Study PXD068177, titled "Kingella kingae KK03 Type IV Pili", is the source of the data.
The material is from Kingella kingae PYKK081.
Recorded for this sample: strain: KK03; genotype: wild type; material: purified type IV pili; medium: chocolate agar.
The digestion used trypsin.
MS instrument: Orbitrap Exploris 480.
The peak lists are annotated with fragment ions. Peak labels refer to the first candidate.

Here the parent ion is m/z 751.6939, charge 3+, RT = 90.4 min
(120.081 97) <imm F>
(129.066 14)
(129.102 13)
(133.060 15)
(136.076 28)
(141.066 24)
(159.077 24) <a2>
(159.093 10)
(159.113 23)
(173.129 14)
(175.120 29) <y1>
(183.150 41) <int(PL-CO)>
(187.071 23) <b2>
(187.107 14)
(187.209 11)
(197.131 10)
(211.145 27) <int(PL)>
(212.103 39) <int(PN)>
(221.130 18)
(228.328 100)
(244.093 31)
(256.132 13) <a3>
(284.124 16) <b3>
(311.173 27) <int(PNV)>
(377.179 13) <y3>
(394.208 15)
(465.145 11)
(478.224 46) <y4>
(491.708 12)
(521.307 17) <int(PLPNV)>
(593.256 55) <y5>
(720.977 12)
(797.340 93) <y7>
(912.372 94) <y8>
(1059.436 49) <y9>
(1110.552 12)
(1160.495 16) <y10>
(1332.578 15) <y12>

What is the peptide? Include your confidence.
GEPLPNVTLTATFDGFDTSDR
Estimated probability: 0.99